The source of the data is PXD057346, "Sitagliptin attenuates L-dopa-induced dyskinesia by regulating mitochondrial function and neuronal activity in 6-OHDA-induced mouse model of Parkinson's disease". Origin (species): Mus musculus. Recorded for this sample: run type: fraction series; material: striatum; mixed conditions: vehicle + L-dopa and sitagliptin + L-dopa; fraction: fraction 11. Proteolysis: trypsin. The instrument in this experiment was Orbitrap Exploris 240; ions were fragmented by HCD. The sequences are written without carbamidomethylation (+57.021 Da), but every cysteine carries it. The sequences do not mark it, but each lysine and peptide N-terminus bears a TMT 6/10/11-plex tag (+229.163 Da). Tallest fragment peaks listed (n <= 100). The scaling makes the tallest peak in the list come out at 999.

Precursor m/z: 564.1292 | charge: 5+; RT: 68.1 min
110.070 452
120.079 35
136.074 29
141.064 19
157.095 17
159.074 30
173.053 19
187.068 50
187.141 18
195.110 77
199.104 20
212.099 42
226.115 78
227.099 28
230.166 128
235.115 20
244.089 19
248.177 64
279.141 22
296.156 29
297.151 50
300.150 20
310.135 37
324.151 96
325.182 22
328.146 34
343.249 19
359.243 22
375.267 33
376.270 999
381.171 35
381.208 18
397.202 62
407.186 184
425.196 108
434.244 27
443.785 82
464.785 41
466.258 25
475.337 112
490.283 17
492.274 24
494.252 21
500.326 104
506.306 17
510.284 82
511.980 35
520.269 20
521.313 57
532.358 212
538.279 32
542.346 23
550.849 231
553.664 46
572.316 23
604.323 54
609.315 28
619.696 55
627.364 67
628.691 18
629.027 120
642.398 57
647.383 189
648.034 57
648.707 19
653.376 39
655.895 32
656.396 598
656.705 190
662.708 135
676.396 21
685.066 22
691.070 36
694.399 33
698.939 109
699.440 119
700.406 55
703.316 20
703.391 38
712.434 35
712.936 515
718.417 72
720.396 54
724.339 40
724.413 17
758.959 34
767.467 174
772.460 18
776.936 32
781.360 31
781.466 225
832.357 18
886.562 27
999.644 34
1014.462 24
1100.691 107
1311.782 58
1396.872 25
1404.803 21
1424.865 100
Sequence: LKGELTPNLHPPETIADGVK
Certainty: very strong
Chemical formula: C119[13C]12H217N28[15N]3O36
Monoisotopic mass: 2815.6416 Da
Backbone bonds with an ion: 15 of 19
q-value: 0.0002
Residues whose order the peaks leave open: K2-E4, P7-N8, P12-E13
Marked peaks:
| m/z | ion |
|---|---|
| 110.070 | H immonium |
| 157.095 | int GV |
| 159.074 | int GE-28 |
| 173.053 | int DG |
| 187.068 | int GE |
| 195.110 | int PP |
| 199.104 | int TP |
| 212.099 | int PN |
| 227.099 | int PE |
| 230.166 | tag ion |
| 235.115 | int HP |
| 244.089 | int ADG |
| 300.150 | int GEL |
| 310.135 | int PET-18 |
| 324.151 | int PPE |
| 325.182 | int PNL |
| 328.146 | int PET |
| 343.249 | b1 |
| 359.243 | y1-17 |
| 376.270 | y1 |
| 425.196 | int PPET |
| 443.785 | b4^2 |
| 475.337 | y2 |
| 500.326 | b5^2 |
| 521.313 | b10^3 |
| 532.358 | y3 |
| 538.279 | int PPETI |
| 550.849 | b6^2 |
| 553.664 | b11^3 |
| 609.315 | int PPETIA |
| 629.027 | b13^3 |
| 647.383 | y4 |
| 656.396 | b8^2 |
| 662.708 | b14^3 |
| 700.406 | b15^3 |
| 712.936 | b9^2 |
| 718.417 | y5 |
| 772.460 | b10-18^2 |
| 781.466 | b10^2 |
| 886.562 | b4 |
| 999.644 | b5 |
| 1100.691 | b6 |
| 1311.782 | b8 |
| 1396.872 | a9 |
| 1424.865 | b9 |